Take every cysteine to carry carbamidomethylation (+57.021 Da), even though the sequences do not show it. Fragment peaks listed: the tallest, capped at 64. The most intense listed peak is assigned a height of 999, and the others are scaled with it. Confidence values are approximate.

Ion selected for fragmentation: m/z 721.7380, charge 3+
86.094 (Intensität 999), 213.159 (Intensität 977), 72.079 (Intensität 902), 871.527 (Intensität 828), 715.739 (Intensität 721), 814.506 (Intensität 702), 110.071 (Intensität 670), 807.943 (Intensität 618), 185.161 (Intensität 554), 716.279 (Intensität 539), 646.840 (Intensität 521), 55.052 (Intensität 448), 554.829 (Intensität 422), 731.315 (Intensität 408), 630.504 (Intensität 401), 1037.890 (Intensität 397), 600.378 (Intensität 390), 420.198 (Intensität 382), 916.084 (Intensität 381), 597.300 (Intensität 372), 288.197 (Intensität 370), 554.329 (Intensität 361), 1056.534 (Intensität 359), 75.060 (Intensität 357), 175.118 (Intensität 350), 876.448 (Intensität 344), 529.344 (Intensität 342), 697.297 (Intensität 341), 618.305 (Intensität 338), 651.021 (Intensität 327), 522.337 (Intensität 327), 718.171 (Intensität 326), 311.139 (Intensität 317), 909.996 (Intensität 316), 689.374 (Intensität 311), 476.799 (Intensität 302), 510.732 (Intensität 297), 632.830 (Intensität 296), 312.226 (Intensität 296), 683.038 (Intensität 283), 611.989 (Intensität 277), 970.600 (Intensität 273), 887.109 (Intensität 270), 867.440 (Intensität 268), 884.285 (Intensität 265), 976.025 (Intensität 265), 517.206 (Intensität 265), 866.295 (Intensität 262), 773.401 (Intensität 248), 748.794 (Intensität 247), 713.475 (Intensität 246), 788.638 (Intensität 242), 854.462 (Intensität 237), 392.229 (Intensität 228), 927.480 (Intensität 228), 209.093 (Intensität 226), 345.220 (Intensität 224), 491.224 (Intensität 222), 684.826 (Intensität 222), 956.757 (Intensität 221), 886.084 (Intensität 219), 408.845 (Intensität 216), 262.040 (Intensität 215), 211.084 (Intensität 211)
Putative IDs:
1. VLVTHYDLDHVGTLAALGLR, 99%
PTMs: none | Chemical formula: C98H159N27O28 | Bond coverage: 12 of 19 | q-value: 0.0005 | Source protein: MBL fold metallo-hydrolase (gloB, I3R3E3) | Order not shown by the fragments: V1-L2, T4-D9, A16-L17
Fragment ions:
- 175.118: y1
- 288.197: y2
- 345.220: y3
- 529.344: y5
- 600.378: y6
- 713.475: y7
- 814.506: y8
- 871.527: y9
- 970.600: y10
- 554.329: y11^2+
- 976.025: y18^2+
- 213.159: b2
- 312.226: b3
- 1056.534: b9
- 597.300: b10^2+
- 646.840: b11^2+
- 909.996: b17^2+
- 476.799: y10-H2O^2+
- 867.440: y16-NH3^2+
- 773.401: b14-H2O^2+
- 185.161: a2
- 715.739: precursor-H2O^3+
- 72.079: immonium V
- 86.094: immonium L/I
- 110.071: immonium H
- 554.829: y11^2+ 13C

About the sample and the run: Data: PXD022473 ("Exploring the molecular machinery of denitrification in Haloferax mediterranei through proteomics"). Sample: Haloferax mediterranei ATCC 33500. Sample details: strain: R-4 (ATCC 33500); material: membrane fraction (detergent micelles); genotype: wild type; treatment: anaerobic with 50 mM nitrate (denitrifying); time: 6 days anaerobic incubation; medium: 20% salt water with 0.5% yeast extract; extract: Triton X-100 solubilised membrane proteins; method: reversed-phase peptide LC, positive ESI QTOF, Auto MS/MS. Proteolysis was carried out with trypsin. Dissociation method: CID.